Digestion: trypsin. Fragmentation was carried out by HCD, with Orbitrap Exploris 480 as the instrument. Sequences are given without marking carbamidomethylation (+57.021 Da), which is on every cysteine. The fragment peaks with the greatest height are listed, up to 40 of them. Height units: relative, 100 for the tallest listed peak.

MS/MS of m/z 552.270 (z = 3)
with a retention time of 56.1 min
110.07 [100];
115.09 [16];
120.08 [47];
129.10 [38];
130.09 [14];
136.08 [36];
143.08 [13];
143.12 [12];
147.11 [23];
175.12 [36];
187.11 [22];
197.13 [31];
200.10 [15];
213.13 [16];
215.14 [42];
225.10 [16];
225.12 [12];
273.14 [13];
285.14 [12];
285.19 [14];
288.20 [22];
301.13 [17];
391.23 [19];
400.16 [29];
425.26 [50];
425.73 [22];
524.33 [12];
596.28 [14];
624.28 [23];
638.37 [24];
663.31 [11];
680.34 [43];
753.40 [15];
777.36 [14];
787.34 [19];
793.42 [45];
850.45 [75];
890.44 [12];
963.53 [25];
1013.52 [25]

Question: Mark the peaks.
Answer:
m/z 110.07: imm(H)
m/z 120.08: imm(F)
m/z 136.08: imm(Y)
m/z 175.12: y(1)
m/z 213.13: y(3) 2+
m/z 215.14: a(2)
m/z 225.12: b(2)-H2O
m/z 285.14: int. FH
m/z 288.20: y(2)
m/z 301.13: int. HY
m/z 400.16: int. DFH
m/z 425.26: y(3)
m/z 425.73: y(7) 2+
m/z 524.33: y(4)
m/z 624.28: b(5)-H2O
m/z 638.37: y(5)
m/z 753.40: y(6)
m/z 787.34: b(6)-H2O
m/z 850.45: y(7)
m/z 1013.52: y(8)

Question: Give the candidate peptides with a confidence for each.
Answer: ELDFHYPDNVHLR
Confidence: very strong
Runners-up: -

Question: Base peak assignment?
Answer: Peak at m/z 110.07, assigned imm(H): the immonium ion of histidine.